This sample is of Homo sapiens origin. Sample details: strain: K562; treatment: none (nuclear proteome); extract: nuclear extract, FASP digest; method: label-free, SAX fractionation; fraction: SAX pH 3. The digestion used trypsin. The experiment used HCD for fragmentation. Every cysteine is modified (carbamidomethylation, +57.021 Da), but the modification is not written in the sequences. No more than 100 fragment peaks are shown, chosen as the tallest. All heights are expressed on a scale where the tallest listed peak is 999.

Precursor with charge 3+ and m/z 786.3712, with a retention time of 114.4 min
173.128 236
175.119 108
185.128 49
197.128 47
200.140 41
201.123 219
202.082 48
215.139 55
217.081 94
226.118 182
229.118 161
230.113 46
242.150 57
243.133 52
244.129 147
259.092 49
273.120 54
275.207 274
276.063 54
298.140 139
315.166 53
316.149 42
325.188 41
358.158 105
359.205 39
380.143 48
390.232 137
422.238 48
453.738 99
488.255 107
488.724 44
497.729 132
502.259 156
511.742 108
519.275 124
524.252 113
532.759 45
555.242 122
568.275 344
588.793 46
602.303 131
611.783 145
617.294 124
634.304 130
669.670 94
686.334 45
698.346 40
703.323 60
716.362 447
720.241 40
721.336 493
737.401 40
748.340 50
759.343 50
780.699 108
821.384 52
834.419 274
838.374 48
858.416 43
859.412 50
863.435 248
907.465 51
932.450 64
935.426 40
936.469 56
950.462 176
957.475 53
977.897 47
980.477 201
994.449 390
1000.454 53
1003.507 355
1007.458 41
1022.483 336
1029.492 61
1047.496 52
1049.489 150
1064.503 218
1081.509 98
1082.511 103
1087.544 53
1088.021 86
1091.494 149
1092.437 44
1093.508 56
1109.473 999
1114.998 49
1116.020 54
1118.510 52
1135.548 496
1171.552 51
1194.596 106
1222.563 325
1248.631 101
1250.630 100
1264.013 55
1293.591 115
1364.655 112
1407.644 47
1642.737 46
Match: KMVEEVFSNAIDCLSDEDKK [0.99]
Monoisotopic mass: 2356.0927 Da; Error: -0.4 ppm; Explained intensity: 66%; Organism: Homo sapiens
Ion assignments: 275.21 [y2], 390.23 [y3], 519.28 [y4], 634.30 [y5], 721.34 [y6], 834.42 [y7], 994.45 [y8], 497.73 [y8 2+], 1109.47 [y9], 555.24 [y9 2+], 1222.56 [y10], 611.78 [y10 2+], 1293.59 [y11], 1407.64 [y12], 821.38 [y14 2+], 935.43 [y16 2+], 1049.49 [y18 2+], 1115.00 [y19 2+], 359.21 [b3], 488.26 [b4], 617.29 [b5], 716.36 [b6], 863.44 [b7], 950.46 [b8], 1064.50 [b9], 532.76 [b9 2+], 1135.55 [b10], 568.28 [b10 2+], 1248.63 [b11], 703.32 [y6-H2O], 488.72 [y8-H2O 2+], 1092.44 [y9-NH3], 698.35 [b6-H2O], 932.45 [b8-H2O], 1047.50 [b9-NH3], 524.25 [b9-NH3 2+], 1118.51 [b10-NH3], 780.70 [precursor-NH3 3+], 173.13 [internal LS-CO], 185.13 [internal AI], 201.12 [internal LS], 202.08 [internal SN], 229.12 [internal VE], 244.13 [internal DK], 259.09 [internal EE], 273.12 [internal SNA], 276.06 [internal DC], 298.14 [internal LSD-H2O], 316.15 [internal LSD], 358.16 [internal VEE]